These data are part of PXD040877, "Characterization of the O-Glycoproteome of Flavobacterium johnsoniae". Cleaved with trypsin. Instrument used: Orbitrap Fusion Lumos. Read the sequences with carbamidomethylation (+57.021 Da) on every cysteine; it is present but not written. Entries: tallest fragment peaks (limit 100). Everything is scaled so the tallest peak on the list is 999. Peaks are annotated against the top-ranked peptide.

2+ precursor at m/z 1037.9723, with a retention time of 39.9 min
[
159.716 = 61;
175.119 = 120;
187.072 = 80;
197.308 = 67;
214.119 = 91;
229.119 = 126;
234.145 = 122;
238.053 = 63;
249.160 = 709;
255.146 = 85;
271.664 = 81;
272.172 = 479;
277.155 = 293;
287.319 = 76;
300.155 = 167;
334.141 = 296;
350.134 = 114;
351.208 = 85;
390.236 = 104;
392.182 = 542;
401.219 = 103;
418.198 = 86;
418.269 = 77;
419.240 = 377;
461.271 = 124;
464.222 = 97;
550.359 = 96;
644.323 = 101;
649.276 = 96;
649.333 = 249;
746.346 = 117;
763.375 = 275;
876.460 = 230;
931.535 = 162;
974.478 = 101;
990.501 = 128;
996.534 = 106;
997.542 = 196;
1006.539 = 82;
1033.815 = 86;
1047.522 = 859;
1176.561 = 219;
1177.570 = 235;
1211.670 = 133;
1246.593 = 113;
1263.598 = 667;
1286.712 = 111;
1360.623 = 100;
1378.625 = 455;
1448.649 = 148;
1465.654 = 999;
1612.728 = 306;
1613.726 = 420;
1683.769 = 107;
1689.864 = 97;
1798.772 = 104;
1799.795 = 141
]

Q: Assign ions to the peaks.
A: 175.119 y1 +R | 272.172 y2 +P | 419.240 y3 +F | 649.333 y5 +TE | 763.375 y6 +N | 876.460 y7 +L | 990.501 y8 +N | 1047.522 y9 +G | 1176.561 y10 +E | 1263.598 y11 +S | 1378.625 y12 +D | 1465.654 y13 +S | 1612.728 y14 +F | 1683.769 y15 +A | 277.155 b2 +YL | 392.182 b3 +D | 255.146 y2-NH3 | 746.346 y6-NH3 | 1360.623 y12-H2O | 249.160 a2 | 187.072 int DA | 229.119 int LD | 300.155 int LDA | 334.141 int DAF | 350.134 int FSD | 1177.570 y10 iso1 | 1613.726 y14 iso1

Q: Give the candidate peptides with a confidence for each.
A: YLDAFSDSEGNLNTEFPR (99%)

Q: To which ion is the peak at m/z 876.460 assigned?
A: m/z 876.460, ion y7, the last 7 residues (LNTEFPR), charge 1+.

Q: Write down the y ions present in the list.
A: y1, y2, y3, y5, y6, y7, y8, y9, y10, y11, y12, y13, y14 and y15.

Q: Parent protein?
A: Activator of Hsp90 ATPase 1 family protein (Fjoh_2147, A5FHZ1), residues 94 to 111.